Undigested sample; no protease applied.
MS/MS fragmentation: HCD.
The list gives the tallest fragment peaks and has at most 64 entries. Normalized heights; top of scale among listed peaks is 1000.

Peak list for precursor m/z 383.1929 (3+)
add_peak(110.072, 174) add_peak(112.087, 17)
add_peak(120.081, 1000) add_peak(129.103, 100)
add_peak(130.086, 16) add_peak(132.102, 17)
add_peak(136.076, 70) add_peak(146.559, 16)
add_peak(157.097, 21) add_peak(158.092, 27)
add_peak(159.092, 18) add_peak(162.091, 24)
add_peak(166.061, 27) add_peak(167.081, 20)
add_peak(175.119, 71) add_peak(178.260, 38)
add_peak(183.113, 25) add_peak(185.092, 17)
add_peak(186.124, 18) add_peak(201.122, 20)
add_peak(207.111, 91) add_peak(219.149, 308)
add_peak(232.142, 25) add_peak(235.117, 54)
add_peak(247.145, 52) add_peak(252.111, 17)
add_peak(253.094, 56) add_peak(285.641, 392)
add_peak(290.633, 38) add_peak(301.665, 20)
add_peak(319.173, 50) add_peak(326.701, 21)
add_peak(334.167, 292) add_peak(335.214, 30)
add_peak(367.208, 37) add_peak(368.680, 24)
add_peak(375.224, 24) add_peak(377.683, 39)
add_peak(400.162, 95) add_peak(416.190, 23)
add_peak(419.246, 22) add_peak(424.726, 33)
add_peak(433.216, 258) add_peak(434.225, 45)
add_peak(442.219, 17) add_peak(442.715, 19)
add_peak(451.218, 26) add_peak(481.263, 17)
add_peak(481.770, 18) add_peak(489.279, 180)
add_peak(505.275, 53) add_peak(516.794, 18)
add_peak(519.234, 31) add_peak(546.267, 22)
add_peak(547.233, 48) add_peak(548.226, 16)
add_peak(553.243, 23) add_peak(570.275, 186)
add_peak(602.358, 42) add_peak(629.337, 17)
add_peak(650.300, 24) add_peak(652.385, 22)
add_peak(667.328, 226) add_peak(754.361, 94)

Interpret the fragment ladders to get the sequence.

The precursor at m/z 383.1929, charge 3+, has a neutral mass of 1146.557 Da.

For the y series, read from the C-terminus and start from water plus a proton (19.018):
y1 175.119: +156.101 = R
y2 232.142: +57.023 = G
y3 319.173: +87.031 = S
y4 433.216: +114.043 = N
y5 570.275: +137.059 = H
y6 667.328: +97.053 = P
y7 754.361: +87.033 = S
Final y -> MH+: 393.20 = unidentified residues

So far the sequence reads [393.20 Da]SPHNSGR, with masses in place of the unread parts.

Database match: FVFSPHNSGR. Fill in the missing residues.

- FVF: calculated 393.205, observed 393.20
Its calculated mass is 1146.557 Da, and the precursor gives 1146.557.

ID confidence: 0.99
Interpreted peaks: 175.119 [y1] | 232.142 [y2] | 319.173 [y3] | 433.216 [y4] | 570.275 [y5] | 285.641 [y5 2+] | 667.328 [y6] | 334.167 [y6 2+] | 754.361 [y7] | 377.683 [y7 2+] | 451.218 [y8 2+] | 247.145 [b2] | 158.092 [y1-NH3] | 416.190 [y4-NH3] | 553.243 [y5-NH3] | 650.300 [y6-NH3] | 368.680 [y7-H2O 2+] | 219.149 [a2] | 157.097 [int(SP-CO)] | 167.081 [int(SP-H2O)] | 185.092 [int(SP)] | 252.111 [int(HN)] | 110.072 [imm(H)] | 112.087 [imm(R-NH3)] | 120.081 [imm(F)]